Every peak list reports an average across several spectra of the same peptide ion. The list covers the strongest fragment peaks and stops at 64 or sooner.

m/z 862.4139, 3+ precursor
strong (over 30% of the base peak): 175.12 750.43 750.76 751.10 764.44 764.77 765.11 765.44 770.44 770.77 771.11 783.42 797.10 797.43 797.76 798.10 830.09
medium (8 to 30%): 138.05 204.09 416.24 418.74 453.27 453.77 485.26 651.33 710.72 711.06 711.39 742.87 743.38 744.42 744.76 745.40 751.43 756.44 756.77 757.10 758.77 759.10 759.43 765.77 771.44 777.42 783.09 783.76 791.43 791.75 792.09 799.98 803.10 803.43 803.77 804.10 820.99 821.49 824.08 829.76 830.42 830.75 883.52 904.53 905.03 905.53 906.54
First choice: (itraq4)-DRS(ph)PS(ph)PLRGNVVPS(ph)PLPTRR
Est. probability: 0.50
Other candidates: (itraq4)-DRS(ph)PS(ph)PLRGNVVPSPLPT(ph)RR (0.35); other (0.15)
Source protein: Calcium-regulated heat stable protein 1 (Carhsp1, Q9CR86)
Protein positions: 29-48
Taxon: Mus musculus
Peak annotations under the best match:
175.12 → y1
764.77 → y13^2
821.49 → y14^2
416.24 → b2
792.09 → b12^2
905.53 → y8-H3PO4
485.26 → b3-H3PO4
791.43 → b13-H3PO4^2
830.09 → precursor-H3PO4^3

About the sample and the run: Biological source: Mus musculus. The peptide ions were fragmented by HCD. Fragment m/z values are accurate only to about 0.5.